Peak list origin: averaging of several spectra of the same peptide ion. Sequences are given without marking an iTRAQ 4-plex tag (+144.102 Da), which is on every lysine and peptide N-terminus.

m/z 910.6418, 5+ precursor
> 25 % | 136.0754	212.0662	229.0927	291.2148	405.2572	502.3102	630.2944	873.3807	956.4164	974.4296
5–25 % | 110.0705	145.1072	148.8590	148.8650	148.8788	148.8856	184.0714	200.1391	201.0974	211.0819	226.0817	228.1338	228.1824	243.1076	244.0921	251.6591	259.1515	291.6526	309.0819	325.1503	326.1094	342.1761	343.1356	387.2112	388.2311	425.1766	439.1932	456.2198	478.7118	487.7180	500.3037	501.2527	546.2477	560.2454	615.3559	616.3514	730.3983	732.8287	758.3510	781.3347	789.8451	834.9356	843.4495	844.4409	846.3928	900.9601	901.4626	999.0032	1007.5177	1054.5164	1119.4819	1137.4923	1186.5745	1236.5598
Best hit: NQNEQDTYVNNNIINNFNNQNVDKNINNNNNNPNK (confidence 99%)
Molecular formula: C179[13C]9H294N61[15N]3O68
Intensity explained: 76%
Cleavages seen: 19 of 34
Fragment annotation: 136.0754: imm Y, 145.1072: intact tag, 200.1391: int(NI-CO), 201.0974: int(NN-CO), 226.0817: int(NE-H2O), 228.1338: int(NI), 229.0927: int(NN), 243.1076: int(QN), 244.0921: int(NE), 251.6591: y3 2+, 259.1515: b1, 291.2148: y1, 342.1761: int(NNI), 343.1356: int(NNN), 387.2112: b2, 388.2311: y2-NH3, 405.2572: y2, 456.2198: int(NNNI), 501.2527: b3, 502.3102: y3, 615.3559: int(DKNI), 616.3514: y4, 630.2944: b4, 730.3983: y5, 758.3510: b5, 834.9356: y12-NH3 2+, 843.4495: y12 2+, 844.4409: y6, 873.3807: b6, 900.9601: y13 2+, 901.4626: y13 2+ isotope, 956.4164: b7-H2O, 974.4296: b7, 999.0032: y15-NH3 2+, 1007.5177: y15 2+, 1119.4819: b8-H2O, 1137.4923: b8, 1186.5745: y9, 1236.5598: b9

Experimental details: Origin (species): Plasmodium falciparum. Precursor fragmentation: HCD.